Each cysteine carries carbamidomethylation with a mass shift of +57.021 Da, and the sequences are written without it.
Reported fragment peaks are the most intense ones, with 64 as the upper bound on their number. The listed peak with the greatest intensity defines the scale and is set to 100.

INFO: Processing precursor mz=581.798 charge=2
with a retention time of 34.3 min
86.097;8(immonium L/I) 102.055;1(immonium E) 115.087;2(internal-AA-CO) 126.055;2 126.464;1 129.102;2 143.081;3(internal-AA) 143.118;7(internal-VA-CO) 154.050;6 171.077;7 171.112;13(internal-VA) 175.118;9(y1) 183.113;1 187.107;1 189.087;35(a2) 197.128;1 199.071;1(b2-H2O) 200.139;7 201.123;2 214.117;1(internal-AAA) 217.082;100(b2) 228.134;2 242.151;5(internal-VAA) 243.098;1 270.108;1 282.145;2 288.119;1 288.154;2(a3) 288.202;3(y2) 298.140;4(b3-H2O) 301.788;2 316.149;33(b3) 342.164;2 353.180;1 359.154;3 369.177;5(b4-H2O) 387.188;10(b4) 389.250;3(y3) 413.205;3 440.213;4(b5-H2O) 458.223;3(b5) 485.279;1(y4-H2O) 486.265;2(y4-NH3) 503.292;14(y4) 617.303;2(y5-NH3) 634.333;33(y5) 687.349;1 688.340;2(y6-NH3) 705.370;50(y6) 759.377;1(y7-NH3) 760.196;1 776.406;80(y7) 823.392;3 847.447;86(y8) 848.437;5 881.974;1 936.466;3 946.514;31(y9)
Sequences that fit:
#1 SEVAAAMNTLR, 99%
Modified residues: none | Calculated monoisotopic mass: 1161.5812 Da | Bond coverage: 9 of 10 | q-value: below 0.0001 | Protein: Vps41 beta-propeller domain-containing protein (SMACR_07507, A0A8S8ZB61)

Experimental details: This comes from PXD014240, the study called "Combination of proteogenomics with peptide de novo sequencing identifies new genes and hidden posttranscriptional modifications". The sample under study is from Sordaria macrospora. The sample: strain: R19027 (wild type); genotype: wild type; genome: PRJNA391581; material: mycelium; time: 7 days; medium: BMM liquid medium; method: trypsin digestion, pH 8. Proteolysis was carried out with trypsin.